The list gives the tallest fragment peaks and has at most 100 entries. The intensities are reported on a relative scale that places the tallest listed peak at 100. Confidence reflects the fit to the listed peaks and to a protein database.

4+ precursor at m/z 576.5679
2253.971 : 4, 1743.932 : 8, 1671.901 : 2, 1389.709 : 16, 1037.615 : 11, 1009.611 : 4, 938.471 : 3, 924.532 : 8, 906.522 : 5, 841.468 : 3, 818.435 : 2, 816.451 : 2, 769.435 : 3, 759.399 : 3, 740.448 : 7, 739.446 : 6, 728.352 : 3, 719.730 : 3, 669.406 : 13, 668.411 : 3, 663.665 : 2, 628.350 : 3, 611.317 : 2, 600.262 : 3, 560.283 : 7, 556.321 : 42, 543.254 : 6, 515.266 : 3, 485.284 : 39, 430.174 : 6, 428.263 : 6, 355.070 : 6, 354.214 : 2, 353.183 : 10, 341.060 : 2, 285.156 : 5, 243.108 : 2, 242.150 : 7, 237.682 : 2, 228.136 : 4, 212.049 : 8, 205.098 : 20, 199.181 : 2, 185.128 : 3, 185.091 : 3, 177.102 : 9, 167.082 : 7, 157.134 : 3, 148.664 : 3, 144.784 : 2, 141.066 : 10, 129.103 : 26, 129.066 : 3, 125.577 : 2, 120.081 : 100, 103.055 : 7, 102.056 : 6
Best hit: FGAGNILLKPASEGTGVIAGGPVR and a sodium ion in place of a proton (+21.982 Da), position not fixed by the fragments (confidence 0.40); none of these (confidence 0.60)
Annotation: y4 428.263, y5 485.284, y6 556.321, y7 669.406, y13++ 611.317, y15 1389.709, b2 205.098, b6 560.283, y3-NH3 354.214, b5-NH3 430.174, b6-NH3 543.254, a2 177.102, int GA 129.066, int IA-CO 157.134, int IA 185.128, int NI 228.136, int IAG 242.150, int AGN 243.108, int GNI 285.156, imm F 120.081

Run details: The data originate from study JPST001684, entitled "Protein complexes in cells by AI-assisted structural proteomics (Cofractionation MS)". Sample organism: Bacillus subtilis subsp. subtilis str. 168. Sample details: strain: 168. enzyme=trypsin. Instrument for these spectra: Q Exactive.